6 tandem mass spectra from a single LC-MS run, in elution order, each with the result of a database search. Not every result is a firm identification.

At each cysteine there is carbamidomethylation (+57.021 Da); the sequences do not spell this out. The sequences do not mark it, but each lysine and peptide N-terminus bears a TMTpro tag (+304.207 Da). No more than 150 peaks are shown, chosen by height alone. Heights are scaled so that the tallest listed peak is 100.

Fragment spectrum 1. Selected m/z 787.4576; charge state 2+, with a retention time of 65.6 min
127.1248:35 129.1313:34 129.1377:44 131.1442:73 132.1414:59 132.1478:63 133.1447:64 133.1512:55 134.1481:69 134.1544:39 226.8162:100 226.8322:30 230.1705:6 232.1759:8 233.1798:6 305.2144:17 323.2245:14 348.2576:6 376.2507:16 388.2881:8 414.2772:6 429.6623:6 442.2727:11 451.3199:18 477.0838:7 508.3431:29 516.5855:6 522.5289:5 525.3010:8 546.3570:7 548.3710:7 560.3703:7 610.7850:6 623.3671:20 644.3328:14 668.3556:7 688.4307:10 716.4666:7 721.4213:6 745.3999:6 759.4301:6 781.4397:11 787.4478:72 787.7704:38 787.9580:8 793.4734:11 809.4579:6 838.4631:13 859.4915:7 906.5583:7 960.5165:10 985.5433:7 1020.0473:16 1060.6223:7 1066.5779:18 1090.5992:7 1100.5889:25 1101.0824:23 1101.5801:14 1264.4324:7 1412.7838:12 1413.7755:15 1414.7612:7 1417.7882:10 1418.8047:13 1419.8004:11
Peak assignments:
451.3199 y(1) +K
508.3431 y(2) +G
623.3671 y(3) +N[Deamidated]
793.4734 y(5) +GL
906.5583 y(6) +L
376.2507 b(1) +A
668.3556 b(3) +EY
781.4397 b(4) +L
838.4631 b(5) +G
1066.5779 b(7) +LN[Deamidated]
348.2576 a(1)
305.2144 tag ion
127.1248 reporter ion
129.1313 reporter ion
129.1377 reporter ion
131.1442 reporter ion
132.1414 reporter ion
132.1478 reporter ion
133.1447 reporter ion
133.1512 reporter ion
134.1481 reporter ion
134.1544 reporter ion
What it could be:
  AEYLGLN[Deamidated]GK | 0.99
Modified residues: deamidation on N7
Formula: C59[13C]14H118N12[15N]4O21
Explained intensity: 54%
Protein match: Uncharacterized protein TP-0789 domain-containing protein (Bd3159, Q6MIJ7)

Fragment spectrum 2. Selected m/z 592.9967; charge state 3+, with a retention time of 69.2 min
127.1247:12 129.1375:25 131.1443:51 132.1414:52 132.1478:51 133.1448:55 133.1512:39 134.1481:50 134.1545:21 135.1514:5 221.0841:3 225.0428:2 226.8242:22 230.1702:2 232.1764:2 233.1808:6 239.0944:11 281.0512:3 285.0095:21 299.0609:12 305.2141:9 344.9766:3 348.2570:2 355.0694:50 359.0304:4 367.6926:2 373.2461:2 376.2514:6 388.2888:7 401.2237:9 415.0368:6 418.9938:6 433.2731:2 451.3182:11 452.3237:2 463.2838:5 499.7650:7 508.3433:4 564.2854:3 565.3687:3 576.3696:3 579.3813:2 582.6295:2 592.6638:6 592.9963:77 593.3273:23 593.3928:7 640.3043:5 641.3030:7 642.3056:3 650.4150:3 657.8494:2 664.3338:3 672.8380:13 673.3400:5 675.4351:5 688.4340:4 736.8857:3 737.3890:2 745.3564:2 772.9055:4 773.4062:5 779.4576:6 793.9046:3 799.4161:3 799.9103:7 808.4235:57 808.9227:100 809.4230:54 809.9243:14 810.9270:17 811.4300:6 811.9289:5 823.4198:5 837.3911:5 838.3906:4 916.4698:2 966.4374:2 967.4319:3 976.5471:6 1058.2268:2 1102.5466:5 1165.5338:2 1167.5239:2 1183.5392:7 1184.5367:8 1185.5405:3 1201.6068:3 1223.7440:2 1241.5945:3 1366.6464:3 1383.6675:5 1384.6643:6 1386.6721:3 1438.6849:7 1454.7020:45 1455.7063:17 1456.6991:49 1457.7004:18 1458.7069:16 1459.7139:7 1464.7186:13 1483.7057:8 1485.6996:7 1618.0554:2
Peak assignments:
451.3182 y(1) +K
579.3813 y(2) +Q
650.4150 y(3) +A
401.2237 y(4)²⁺ +E[Cation:Na]
916.4698 y(5) +D
1102.5466 y(6) +W
1201.6068 y(7) +V
657.8494 y(8)²⁺ +L
376.2514 b(1) +A
463.2838 b(2) +S
576.3696 b(3) +L
675.4351 b(4) +V
976.5471 b(6) +WD
348.2570 a(1)
592.9963 precursor³⁺
305.2141 tag ion
127.1247 reporter ion
129.1375 reporter ion
131.1443 reporter ion
132.1414 reporter ion
132.1478 reporter ion
133.1448 reporter ion
133.1512 reporter ion
134.1481 reporter ion
134.1545 reporter ion
135.1514 reporter ion
452.3237 y(1) isotope
593.3273 precursor³⁺ isotope
What it could be:
  ASLVWDEAQK + a sodium ion in place of a proton (+21.982 Da) (site open) | 0.40

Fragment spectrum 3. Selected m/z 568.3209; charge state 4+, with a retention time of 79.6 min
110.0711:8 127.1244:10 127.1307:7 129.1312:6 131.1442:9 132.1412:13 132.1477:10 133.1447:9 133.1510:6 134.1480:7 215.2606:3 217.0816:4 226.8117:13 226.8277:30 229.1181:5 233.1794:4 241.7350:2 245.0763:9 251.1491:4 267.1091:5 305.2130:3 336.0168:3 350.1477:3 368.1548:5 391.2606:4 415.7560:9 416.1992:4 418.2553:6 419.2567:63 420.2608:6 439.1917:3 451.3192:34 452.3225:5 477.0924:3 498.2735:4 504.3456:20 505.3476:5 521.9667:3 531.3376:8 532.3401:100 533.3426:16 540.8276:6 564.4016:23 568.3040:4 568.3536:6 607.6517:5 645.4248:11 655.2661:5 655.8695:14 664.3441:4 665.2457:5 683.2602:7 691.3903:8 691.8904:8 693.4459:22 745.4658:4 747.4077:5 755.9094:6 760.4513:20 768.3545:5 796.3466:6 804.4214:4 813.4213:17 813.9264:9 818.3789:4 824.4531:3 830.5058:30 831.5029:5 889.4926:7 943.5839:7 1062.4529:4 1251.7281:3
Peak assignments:
451.3192 y(1) +K
564.4016 y(2) +L
693.4459 y(3) +E
830.5058 y(4) +H
415.7560 y(4)²⁺
943.5839 y(5) +L
540.8276 y(6)²⁺ +H
655.8695 y(8)²⁺ +TE
691.3903 y(9)²⁺ +A
755.9094 y(10)²⁺ +Q[Deamidated]
813.4213 y(11)²⁺ +D
419.2567 b(1) +N
532.3401 b(2) +L
645.4248 b(3) +L
760.4513 b(4) +D
889.4926 b(5) +Q[Deamidated]
664.3441 b(9)²⁺
804.4214 y(11)-H2O²⁺
391.2606 a(1)
504.3456 a(2)
217.0816 int DQ[Deamidated]-CO
229.1181 int LD
245.0763 int DQ[Deamidated]
251.1491 int HL
267.1091 int EH
350.1477 int TEH-H2O
368.1548 int TEH
439.1917 int ATEH
110.0711 imm(H)
305.2130 tag ion
127.1244 reporter ion
127.1307 reporter ion
129.1312 reporter ion
131.1442 reporter ion
132.1412 reporter ion
132.1477 reporter ion
133.1447 reporter ion
133.1510 reporter ion
134.1480 reporter ion
420.2608 b(1) isotope
452.3225 y(1) isotope
505.3476 a(2) isotope
533.3426 b(2) isotope
691.8904 y(9)²⁺ isotope
813.9264 y(11)²⁺ isotope
831.5029 y(4) isotope
What it could be:
  NLLDQ[Deamidated]ATEHLHELK | 0.99
Modified residues: deamidation on Q5
Formula: C88[13C]14H166N22[15N]4O31
Explained intensity: 80%
Protein match: Restriction endonuclease type I HsdR N-terminal domain-containing protein (Bd2673, Q6MJU5)

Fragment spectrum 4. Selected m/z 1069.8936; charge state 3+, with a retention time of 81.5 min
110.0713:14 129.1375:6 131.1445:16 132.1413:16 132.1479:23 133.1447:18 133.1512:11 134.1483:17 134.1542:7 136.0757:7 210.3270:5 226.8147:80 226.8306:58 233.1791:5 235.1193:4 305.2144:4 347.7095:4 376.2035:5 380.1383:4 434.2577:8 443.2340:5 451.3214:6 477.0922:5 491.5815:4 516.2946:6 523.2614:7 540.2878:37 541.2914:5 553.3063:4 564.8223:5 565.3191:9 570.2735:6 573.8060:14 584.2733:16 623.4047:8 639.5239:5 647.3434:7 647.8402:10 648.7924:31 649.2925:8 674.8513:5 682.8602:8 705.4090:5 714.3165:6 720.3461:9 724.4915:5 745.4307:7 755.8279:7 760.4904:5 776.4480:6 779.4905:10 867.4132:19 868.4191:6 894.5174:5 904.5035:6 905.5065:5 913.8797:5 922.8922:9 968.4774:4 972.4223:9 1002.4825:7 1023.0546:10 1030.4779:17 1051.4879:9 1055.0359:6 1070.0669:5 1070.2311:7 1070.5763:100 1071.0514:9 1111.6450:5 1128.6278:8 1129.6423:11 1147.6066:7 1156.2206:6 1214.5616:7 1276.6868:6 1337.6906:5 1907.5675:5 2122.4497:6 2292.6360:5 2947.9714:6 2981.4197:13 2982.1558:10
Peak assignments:
451.3214 y(1) +K
623.4047 y(3) +AT
779.4905 y(5) +GV
894.5174 y(6) +N[Deamidated]
516.2946 y(7)²⁺ +H
1128.6278 y(8) +P
564.8223 y(8)²⁺
434.2577 b(1) +E
705.4090 b(4) +GTL
776.4480 b(5) +A
904.5035 b(6) +Q
110.0713 imm(H)
136.0757 imm(Y)
305.2144 tag ion
129.1375 reporter ion
131.1445 reporter ion
132.1413 reporter ion
132.1479 reporter ion
133.1447 reporter ion
133.1512 reporter ion
134.1483 reporter ion
134.1542 reporter ion
905.5065 b(6) isotope
What it could be:
  EGTLAQNQFAYELYFPHN[Deamidated]GVATK | 0.90
Modified residues: deamidation on N18
Formula: C135[13C]14H221N31[15N]4O43
Explained intensity: 23%
Protein match: Lipoprotein (Bd3380, Q6MI02)

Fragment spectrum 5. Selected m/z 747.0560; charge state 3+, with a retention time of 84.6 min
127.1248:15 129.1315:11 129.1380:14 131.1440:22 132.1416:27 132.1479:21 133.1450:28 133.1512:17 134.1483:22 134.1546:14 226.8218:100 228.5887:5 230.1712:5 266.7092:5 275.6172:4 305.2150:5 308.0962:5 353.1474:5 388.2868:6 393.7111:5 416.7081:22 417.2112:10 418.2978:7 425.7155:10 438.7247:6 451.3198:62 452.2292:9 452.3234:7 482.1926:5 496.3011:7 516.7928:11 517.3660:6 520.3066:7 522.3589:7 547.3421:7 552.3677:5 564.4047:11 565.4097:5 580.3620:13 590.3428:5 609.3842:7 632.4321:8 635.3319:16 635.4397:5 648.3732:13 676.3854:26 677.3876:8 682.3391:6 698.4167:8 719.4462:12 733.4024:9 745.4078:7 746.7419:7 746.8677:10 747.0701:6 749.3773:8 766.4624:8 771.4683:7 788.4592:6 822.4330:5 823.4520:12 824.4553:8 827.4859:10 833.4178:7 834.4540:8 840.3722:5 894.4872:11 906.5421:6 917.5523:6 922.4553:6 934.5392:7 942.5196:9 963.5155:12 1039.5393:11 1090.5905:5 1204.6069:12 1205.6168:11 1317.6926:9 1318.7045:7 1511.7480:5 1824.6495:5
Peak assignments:
496.3011 y(4)
609.3842 y(5) +L
827.4859 y(7) +AF
942.5196 y(8) +D
1204.6069 y(10) +DF
1317.6926 y(11) +L
520.3066 b(3) +SGA
635.3319 b(4) +D
749.3773 b(5) +N
305.2150 tag ion
127.1248 reporter ion
129.1315 reporter ion
129.1380 reporter ion
131.1440 reporter ion
132.1416 reporter ion
132.1479 reporter ion
133.1450 reporter ion
133.1512 reporter ion
134.1483 reporter ion
134.1546 reporter ion
1205.6168 y(10) isotope
1318.7045 y(11) isotope
What it could be:
  SGADNTALDFDAFLLAHR as its M+1 isotope | 0.90
Modified residues: only the fixed ones
Formula: C93[13C]7H153N25[15N]2O31
Explained intensity: 33%
Protein match: TonB C-terminal domain-containing protein (Bd3768, Q6MGZ7)

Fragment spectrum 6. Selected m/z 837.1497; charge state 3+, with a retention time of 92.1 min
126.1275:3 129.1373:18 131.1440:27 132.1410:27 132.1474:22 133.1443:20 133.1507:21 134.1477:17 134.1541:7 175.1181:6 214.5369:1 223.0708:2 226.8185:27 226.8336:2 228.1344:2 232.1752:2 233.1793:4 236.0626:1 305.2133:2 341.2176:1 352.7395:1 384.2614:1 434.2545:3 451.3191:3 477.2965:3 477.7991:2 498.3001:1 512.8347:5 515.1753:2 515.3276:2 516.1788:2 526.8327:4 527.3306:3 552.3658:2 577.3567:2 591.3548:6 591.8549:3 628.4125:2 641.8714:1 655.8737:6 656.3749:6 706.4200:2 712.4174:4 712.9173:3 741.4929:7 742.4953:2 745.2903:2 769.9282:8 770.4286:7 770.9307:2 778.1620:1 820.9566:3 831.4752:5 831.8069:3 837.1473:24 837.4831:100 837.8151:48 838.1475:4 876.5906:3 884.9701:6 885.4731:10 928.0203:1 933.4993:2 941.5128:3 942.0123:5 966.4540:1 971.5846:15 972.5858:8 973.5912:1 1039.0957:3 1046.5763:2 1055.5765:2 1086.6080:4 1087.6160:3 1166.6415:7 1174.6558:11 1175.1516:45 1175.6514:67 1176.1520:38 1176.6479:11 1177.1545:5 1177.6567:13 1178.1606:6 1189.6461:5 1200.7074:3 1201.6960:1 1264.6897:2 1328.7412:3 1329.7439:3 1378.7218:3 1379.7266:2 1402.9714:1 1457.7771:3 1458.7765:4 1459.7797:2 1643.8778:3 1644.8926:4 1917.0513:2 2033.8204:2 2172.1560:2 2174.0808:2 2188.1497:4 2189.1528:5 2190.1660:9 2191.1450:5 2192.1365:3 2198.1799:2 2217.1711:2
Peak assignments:
175.1181 y(1) +R
515.3276 y(4) +NLL
628.4125 y(5) +L
741.4929 y(6) +L
971.5846 y(8) +TE
1086.6080 y(9) +N[Deamidated]
1328.7412 y(11) +EL
1457.7771 y(12) +E
1643.8778 y(14) +SV
434.2545 b(1) +E
477.2965 b(3)²⁺ +KS
526.8327 b(4)²⁺ +V
591.3548 b(5)²⁺ +E
655.8737 b(6)²⁺ +E
712.4174 b(7)²⁺ +L
769.9282 b(8)²⁺ +N[Deamidated]
884.9701 b(10)²⁺ +TE
941.5128 b(11)²⁺ +L
384.2614 y(3)-NH3
498.3001 y(4)-NH3
831.4752 precursor-NH3³⁺
837.1473 precursor³⁺
341.2176 int LLN
305.2133 tag ion
126.1275 reporter ion
129.1373 reporter ion
131.1440 reporter ion
132.1410 reporter ion
132.1474 reporter ion
133.1443 reporter ion
133.1507 reporter ion
134.1477 reporter ion
134.1541 reporter ion
477.7991 b(3)²⁺ isotope
527.3306 b(4)²⁺ isotope
591.8549 b(5)²⁺ isotope
656.3749 b(6)²⁺ isotope
712.9173 b(7)²⁺ isotope
742.4953 y(6) isotope
770.4286 b(8)²⁺ isotope
770.9307 b(8)²⁺ 2nd isotope
831.8069 precursor-NH3³⁺ isotope
885.4731 b(10)²⁺ isotope
942.0123 b(11)²⁺ isotope
972.5858 y(8) isotope
973.5912 y(8) 2nd isotope
1087.6160 y(9) isotope
1329.7439 y(11) isotope
1458.7765 y(12) isotope
1459.7797 y(12) 2nd isotope
1644.8926 y(14) isotope
What it could be:
  EKSVEELN[Deamidated]TELLNLLR | 0.99
Modified residues: deamidation on N8
Formula: C98[13C]14H191N23[15N]4O36
Explained intensity: 42%

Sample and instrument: The proteins had been digested by trypsin. The experiment used Orbitrap Fusion Lumos as its mass spectrometer.